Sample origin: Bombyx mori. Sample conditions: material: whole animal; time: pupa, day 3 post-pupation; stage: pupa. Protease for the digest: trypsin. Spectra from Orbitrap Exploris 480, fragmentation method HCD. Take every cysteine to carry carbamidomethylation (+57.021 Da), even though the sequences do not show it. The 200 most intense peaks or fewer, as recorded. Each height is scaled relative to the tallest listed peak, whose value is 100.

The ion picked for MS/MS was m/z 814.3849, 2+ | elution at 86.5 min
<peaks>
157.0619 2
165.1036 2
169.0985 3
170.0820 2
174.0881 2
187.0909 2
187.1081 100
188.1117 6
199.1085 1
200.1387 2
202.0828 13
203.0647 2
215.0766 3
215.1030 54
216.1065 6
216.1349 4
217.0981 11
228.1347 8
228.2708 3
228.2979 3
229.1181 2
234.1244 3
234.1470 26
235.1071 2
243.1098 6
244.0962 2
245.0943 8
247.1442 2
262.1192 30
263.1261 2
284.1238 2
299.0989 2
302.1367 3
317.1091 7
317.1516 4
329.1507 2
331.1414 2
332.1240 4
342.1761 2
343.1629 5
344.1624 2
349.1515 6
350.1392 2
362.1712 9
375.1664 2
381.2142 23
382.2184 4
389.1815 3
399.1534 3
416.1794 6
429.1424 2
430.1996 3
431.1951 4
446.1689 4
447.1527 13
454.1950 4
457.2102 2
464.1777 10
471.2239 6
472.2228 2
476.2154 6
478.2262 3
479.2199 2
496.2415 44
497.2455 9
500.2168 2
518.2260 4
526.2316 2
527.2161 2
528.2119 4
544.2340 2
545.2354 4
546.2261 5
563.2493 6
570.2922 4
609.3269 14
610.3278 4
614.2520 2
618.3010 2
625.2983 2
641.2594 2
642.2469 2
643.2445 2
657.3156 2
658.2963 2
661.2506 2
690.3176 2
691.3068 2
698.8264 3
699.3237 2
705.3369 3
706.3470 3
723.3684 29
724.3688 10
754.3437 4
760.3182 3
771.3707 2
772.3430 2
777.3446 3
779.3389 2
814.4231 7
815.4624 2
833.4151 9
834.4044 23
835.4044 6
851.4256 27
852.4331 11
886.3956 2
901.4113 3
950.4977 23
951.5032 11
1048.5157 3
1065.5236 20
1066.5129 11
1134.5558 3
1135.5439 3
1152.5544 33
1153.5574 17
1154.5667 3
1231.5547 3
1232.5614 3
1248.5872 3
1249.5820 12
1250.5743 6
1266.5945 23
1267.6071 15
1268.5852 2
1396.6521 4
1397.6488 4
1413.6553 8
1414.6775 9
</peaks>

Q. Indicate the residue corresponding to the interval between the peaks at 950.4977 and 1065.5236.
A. The match is aspartate (D): gap 115.0259, residue mass 115.0269.

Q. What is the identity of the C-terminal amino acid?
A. Lysine (K)

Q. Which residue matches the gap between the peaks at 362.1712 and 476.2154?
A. That is a gap of 114.0442, so it matches asparagine (N) (residue mass 114.0429).

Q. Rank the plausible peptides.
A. DVFNSDVQNIDFSK (prob. 0.99)

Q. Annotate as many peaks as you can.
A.
ion	m/z
internal NS-CO	174.0881
a2	187.1081
a2 13C	188.1117
internal VQ-CO	200.1387
internal NS	202.0828
internal SD	203.0647
b2	215.1030
b2 13C	216.1065
y2-H2O	216.1349
internal FS-H2O	217.0981
internal VQ	228.1347
internal ID	229.1181
internal FN-CO	234.1244
y2	234.1470
internal FS	235.1071
internal QN	243.1098
internal VF	247.1442
internal FN	262.1192
internal SDV-H2O	284.1238
internal NSD-H2O	299.0989
internal SDV	302.1367
internal NSD	317.1091
internal FNS-H2O	331.1414
internal VQN	342.1761
internal DVQ	343.1629
internal FNS	349.1515
b3	362.1712
y3	381.2142
y3 13C	382.2184
internal NSDV	416.1794
internal FNSD	464.1777
internal QNID	471.2239
internal QNID 13C	472.2228
b4	476.2154
y4-H2O	478.2262
y4-NH3	479.2199
y4	496.2415
y4 13C	497.2455
b5-H2O	545.2354
b5-NH3	546.2261
b5	563.2493
y5	609.3269
y5 13C	610.3278
b6-NH3	661.2506
y12-NH3++	698.8264
y12-NH3++ 13C	699.3237
y6-NH3	706.3470
y6	723.3684
y6 13C	724.3688
b7-NH3	760.3182
b7	777.3446
y7-H2O	833.4151
y7-NH3	834.4044
y7-NH3 13C	835.4044
y7	851.4256
y7 13C	852.4331
y8	950.4977
y8 13C	951.5032
y9	1065.5236
y10-H2O	1134.5558
y10	1152.5544
y10 13C	1153.5574
y10 13C2	1154.5667
y11-H2O	1248.5872
y11-NH3	1249.5820
y11	1266.5945
y11 13C	1267.6071
y12-NH3	1396.6521
y12-NH3 13C	1397.6488
y12	1413.6553

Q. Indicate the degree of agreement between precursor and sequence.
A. The expected m/z is 814.3836, making the error +1.6 ppm.

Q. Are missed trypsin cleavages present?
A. There are none.

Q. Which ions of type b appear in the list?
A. b2, b3, b4, b5 and b7.